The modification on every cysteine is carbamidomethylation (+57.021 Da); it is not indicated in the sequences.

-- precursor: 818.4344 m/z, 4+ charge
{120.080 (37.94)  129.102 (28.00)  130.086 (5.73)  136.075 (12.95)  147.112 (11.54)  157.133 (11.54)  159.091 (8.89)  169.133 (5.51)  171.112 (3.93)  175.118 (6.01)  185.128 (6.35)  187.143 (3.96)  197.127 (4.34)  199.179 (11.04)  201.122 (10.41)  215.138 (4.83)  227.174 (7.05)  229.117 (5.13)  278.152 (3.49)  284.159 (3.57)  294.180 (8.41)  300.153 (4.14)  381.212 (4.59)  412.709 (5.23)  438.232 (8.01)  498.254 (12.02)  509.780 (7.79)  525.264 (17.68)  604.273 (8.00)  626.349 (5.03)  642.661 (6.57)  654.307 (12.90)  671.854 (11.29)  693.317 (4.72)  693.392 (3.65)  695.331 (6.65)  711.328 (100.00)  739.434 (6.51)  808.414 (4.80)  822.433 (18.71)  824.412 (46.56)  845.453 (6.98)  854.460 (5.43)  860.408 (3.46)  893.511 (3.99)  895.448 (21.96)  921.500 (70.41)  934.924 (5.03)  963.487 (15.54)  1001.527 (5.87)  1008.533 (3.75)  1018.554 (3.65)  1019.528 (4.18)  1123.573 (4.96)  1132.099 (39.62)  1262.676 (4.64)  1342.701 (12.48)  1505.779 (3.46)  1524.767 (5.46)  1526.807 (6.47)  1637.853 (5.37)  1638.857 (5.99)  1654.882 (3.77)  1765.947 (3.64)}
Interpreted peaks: 711.328 = y7, 921.500 = b8, 824.412 = y8, 1132.099 = b20++, 120.080 = F immonium, 129.102 = y1-H2O, 895.448 = y9, 822.433 = b7, 525.264 = y5, 654.307 = y6, 498.254 = int(PVSVD), 147.112 = y1, 157.133 = int(LA-CO), 199.179 = a2, 201.122 = int(LS), 294.180 = y2, 438.232 = y4, 604.273 = int(PPFFD), 509.780 = b9++, 227.174 = b2, 185.128 = int(LA), 1638.857 = b14 iso1, 130.086 = y1-NH3, 169.133 = int(VP-CO), 1524.767 = b13, 1637.853 = b14, 412.709 = y8++, 229.117 = int(EV), 693.317 = y7-H2O, 1262.676 = b11, 381.212 = y3, 197.127 = int(VP), 300.153 = int(DLA), 893.511 = a8, 171.112 = int(LG), 1008.533 = y10, 1018.554 = b9, 693.392 = b6, 1765.947 = b15, 284.159 = int(PVS), 1505.779 = y15
Hits:
  LILSEHEVPPFFDLKPVSVDLALGESGSFK: almost certain, 99%
Molecular formula: C153H236N34O45; Calculated monoisotopic mass: 3269.7224 Da; Precursor mass error: -4.2 ppm; Explained intensity: 79%; Backbone bonds with an ion: 19 of 29; Protein match: Titin (Ttn, A2ASS6); Residues: 8091-8120; Organism: Mus musculus; Stretches of unproven order: L3-H6, P10-F11, F12-D13, P16-D20

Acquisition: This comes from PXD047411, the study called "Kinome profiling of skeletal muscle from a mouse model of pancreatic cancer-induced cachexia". Sample: Mus musculus. Conditions of this sample: strain: C57BL/6J; material: quadriceps muscle; extract: multiplexed kinase inhibitor bead enrichment. Peptides were generated by digestion with trypsin. Spectra were acquired by HCD fragmentation; the instrument was Q Exactive HF.